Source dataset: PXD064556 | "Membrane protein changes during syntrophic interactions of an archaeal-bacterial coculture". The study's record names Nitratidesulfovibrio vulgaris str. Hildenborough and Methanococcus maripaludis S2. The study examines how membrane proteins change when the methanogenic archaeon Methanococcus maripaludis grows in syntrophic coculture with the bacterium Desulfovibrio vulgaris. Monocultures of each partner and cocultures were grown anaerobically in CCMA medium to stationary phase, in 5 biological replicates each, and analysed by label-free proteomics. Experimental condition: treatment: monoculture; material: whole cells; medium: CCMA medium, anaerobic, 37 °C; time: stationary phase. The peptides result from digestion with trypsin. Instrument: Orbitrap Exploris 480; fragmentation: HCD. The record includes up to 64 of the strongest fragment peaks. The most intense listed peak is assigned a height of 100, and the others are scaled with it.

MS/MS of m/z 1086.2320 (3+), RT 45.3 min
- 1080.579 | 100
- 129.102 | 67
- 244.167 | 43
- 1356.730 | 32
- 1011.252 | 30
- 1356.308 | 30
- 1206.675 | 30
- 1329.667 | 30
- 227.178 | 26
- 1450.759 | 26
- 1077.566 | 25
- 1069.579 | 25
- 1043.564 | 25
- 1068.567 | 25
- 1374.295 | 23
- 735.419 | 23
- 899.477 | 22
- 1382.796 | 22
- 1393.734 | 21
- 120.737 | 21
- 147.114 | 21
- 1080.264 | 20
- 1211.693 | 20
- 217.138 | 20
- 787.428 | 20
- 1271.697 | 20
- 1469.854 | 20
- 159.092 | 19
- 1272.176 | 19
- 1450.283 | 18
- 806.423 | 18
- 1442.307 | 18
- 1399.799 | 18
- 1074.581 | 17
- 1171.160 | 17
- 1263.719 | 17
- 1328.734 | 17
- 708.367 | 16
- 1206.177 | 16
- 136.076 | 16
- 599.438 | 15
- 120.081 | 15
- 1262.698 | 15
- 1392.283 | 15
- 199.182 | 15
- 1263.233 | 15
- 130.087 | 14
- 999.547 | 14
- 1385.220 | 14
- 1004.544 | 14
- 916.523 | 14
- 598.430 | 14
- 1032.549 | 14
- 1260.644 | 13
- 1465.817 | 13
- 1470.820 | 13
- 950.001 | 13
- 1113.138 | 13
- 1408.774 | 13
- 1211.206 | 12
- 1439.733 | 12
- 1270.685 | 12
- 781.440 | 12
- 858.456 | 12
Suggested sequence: ETKLQDEIERILSNIDVNNNEELNKASK, probability 60%
Precursor neutral mass: 3255.674 Da
Ion assignments:
- 1080.579 | 100 = unknown
- 129.102 | 67 = y1-H2O
- 244.167 | 43 = unknown
- 1356.730 | 32 = unknown
- 1011.252 | 30 = unknown
- 1356.308 | 30 = unknown
- 1206.675 | 30 = unknown
- 1329.667 | 30 = unknown
- 227.178 | 26 = unknown
- 1450.759 | 26 = unknown
- 1077.566 | 25 = y19-NH3²⁺
- 1069.579 | 25 = unknown
- 1043.564 | 25 = unknown
- 1068.567 | 25 = unknown
- 1374.295 | 23 = unknown
- 735.419 | 23 = unknown
- 899.477 | 22 = unknown
- 1382.796 | 22 = unknown
- 1393.734 | 21 = unknown
- 120.737 | 21 = unknown
- 147.114 | 21 = y1
- 1080.264 | 20 = unknown
- 1211.693 | 20 = unknown
- 217.138 | 20 = y4²⁺
- 787.428 | 20 = unknown
- 1271.697 | 20 = unknown
- 1469.854 | 20 = unknown
- 159.092 | 19 = unknown
- 1272.176 | 19 = unknown
- 1450.283 | 18 = unknown
- 806.423 | 18 = unknown
- 1442.307 | 18 = unknown
- 1399.799 | 18 = unknown
- 1074.581 | 17 = unknown
- 1171.160 | 17 = unknown
- 1263.719 | 17 = unknown
- 1328.734 | 17 = unknown
- 708.367 | 16 = unknown
- 1206.177 | 16 = unknown
- 136.076 | 16 = unknown
- 599.438 | 15 = unknown
- 120.081 | 15 = unknown
- 1262.698 | 15 = unknown
- 1392.283 | 15 = unknown
- 199.182 | 15 = unknown
- 1263.233 | 15 = unknown
- 130.087 | 14 = y1-NH3
- 999.547 | 14 = unknown
- 1385.220 | 14 = unknown
- 1004.544 | 14 = unknown
- 916.523 | 14 = unknown
- 598.430 | 14 = unknown
- 1032.549 | 14 = y9
- 1260.644 | 13 = unknown
- 1465.817 | 13 = unknown
- 1470.820 | 13 = unknown
- 950.001 | 13 = unknown
- 1113.138 | 13 = unknown
- 1408.774 | 13 = unknown
- 1211.206 | 12 = unknown
- 1439.733 | 12 = unknown
- 1270.685 | 12 = unknown
- 781.440 | 12 = unknown
- 858.456 | 12 = unknown